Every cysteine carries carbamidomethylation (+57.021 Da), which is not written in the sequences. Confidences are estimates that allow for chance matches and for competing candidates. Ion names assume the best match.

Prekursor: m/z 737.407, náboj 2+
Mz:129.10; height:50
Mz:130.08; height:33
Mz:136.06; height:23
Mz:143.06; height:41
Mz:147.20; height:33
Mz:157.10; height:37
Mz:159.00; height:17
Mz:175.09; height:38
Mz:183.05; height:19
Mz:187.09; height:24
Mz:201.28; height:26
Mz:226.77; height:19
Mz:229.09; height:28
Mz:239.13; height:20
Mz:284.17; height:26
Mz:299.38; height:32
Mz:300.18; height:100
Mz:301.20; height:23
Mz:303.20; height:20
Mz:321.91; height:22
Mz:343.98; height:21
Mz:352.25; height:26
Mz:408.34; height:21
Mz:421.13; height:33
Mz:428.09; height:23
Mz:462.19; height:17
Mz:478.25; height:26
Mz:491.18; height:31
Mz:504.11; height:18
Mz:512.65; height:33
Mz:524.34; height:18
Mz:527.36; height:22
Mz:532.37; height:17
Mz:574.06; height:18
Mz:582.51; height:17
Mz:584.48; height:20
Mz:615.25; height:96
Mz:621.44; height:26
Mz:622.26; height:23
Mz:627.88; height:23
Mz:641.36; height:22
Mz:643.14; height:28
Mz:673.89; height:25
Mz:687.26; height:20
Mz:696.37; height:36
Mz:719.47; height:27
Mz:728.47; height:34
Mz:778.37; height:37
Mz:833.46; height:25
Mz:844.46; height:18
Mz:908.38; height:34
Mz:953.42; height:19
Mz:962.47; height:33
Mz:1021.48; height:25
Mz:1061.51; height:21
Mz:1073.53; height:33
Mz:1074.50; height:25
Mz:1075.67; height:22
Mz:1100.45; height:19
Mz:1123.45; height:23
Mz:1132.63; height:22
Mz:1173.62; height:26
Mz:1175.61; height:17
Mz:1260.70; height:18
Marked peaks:
b3	300.18
y1-H2O	129.10
b7	778.37
y6	696.37
parent-H2O²⁺	728.47
y8	962.47
y1	147.20
b10-H2O	1073.53
b2	229.09
y2	284.17
y7	833.46
b10-H2O+i	1074.50
b6	641.36
y9	1061.51
Interpretation: IDAIVEHIAEVHK - confident, 99%
Modified residues: none
Chemical formula: C66H108N18O20
Calculated monoisotopic mass: 1472.7987 Da
Intensity explained: 29%
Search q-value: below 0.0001
Taxon: Mycolicibacterium smegmatis
Residues whose order the peaks leave open: I1-D2, I8-V11

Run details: Biological source: Mycolicibacterium smegmatis. Experimental condition: material: whole cells; medium: Middlebrook 7H9; time: mid-exponential phase (OD600 0.8); genotype: nagA deletion mutant. Enzyme: trypsin. For these measurements the instrument was Orbitrap Fusion. Low-resolution MS/MS; allow 0.5 m/z on fragment masses.